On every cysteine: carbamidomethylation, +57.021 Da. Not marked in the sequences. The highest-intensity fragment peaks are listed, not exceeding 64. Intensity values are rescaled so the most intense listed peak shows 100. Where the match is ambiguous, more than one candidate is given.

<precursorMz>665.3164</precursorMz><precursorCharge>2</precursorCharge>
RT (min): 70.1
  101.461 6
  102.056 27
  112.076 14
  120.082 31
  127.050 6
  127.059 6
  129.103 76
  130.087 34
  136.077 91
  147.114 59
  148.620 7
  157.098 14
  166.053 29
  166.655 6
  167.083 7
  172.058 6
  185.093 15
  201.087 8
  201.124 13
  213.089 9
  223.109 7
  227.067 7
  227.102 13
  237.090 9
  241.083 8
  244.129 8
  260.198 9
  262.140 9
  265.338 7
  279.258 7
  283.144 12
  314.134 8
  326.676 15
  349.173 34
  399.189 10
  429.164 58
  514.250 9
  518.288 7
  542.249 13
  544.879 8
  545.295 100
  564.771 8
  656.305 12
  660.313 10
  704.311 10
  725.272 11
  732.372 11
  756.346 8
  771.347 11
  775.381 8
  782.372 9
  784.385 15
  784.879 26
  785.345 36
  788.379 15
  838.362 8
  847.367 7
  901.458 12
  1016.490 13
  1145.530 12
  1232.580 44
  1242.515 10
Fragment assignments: immonium E 102.056; y1-H2O 129.103; y1-NH3 130.087; y1 147.114; a2 157.098; b2-H2O 167.083; b2 185.093; internal DP 213.089; y2-H2O 244.129; y2 262.140; b3 314.134; y3 349.173; internal DPVS 399.189; b4 429.164; a5 514.250; b5 542.249; y5 545.295; precursor-H2O++ 656.305; y6 660.313; y7-NH3 771.347; b7 785.345; y7 788.379; y8 901.458; y9 1016.490; y10 1145.530; y11 1232.580
First choice: PSEDIQDPVSDK (prob. 0.99)
Modifications: none | Chemical formula: C55H88N14O24 | Precursor error: +6.5 ppm | Matched intensity: 59% | Bond coverage: 10 of 11 | From protein: Phospholipase D1 (PLD1, Q13393) | Protein positions: 970-981 | Species: Homo sapiens | Order not fixed by the main ion series: P8-V9

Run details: Sampled organism(s): Homo sapiens. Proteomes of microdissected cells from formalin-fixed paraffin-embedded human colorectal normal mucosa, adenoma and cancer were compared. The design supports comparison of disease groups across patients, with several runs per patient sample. Sample details: material: colorectal tissue, microdissected cells (FFPE); clinical group: adenoma. Which fragmentation method? HCD.